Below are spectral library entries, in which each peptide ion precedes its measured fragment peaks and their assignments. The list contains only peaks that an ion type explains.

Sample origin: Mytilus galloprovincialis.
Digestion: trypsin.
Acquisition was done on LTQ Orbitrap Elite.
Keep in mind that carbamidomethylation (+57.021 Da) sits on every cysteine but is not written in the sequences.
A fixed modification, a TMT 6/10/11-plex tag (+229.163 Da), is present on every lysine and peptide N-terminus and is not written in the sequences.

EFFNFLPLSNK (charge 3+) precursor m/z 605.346
(120.081 7944) = F immonium
(230.170 5073) = cleaved tag
(359.213 2466) = b1+
(376.275 2512) = y1+
(478.287 1055) = a2+
(490.320 1499) = y2+
(506.280 3442) = b2+
(577.351 4304) = y3+
(625.355 906) = a3+
(653.348 4074) = b3+
(690.432 1335) = y4+
(739.402 1816) = a4+
(767.393 9999) = b4+
(787.490 3506) = y5+
(886.468 1293) = a5+
(914.455 993) = b5+
How sure: 99%

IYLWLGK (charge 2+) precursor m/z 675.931
(136.076 526) = Y immonium
(159.092 1194) = W immonium
(230.170 9999) = cleaved tag
(315.259 2903) = a1+
(343.254 3257) = b1+
(376.275 1127) = y1+
(433.297 2107) = y2+
(463.232 141) = int. YLW
(478.322 457) = a2+
(506.317 3969) = b2+
(546.381 1733) = y3+
(591.406 733) = a3+
(619.400 2763) = b3+
(732.461 1549) = y4+
(777.485 521) = a4+
(805.478 1019) = b4+
(845.544 550) = y5+
(918.558 232) = b5+
(1008.605 479) = y6+
(1350.846 450) = precursor+
How sure: 99%

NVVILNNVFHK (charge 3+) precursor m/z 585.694
(110.071 2695) = H immonium
(120.080 2817) = F immonium
(186.124 416) = int. NV-CO
(214.118 221) = int. NV
(228.134 597) = int. LN
(229.093 543) = int. NN
(230.170 6547) = cleaved tag
(257.139 248) = int. FH-CO
(285.134 464) = int. FH
(316.217 151) = a1+
(328.161 153) = int. NNV
(330.705 162) = y3++
(342.177 253) = int. LNN
(344.213 2207) = b1+
(359.250 145) = y1-NH3+
(376.275 6440) = y1+
(415.286 1235) = a2+
(443.281 6669) = b2+
(513.335 7353) = y2+
(542.349 9999) = b3+
(627.439 740) = a4+
(655.433 8324) = b4+
(660.402 3481) = y3+
(740.523 193) = a5+
(759.468 307) = y4+
(768.518 2871) = b5+
(873.514 334) = y5+
(882.561 1809) = b6+
(979.573 266) = b7-NH3+
(987.555 179) = y6+
(996.602 1329) = b7+
How sure: 99%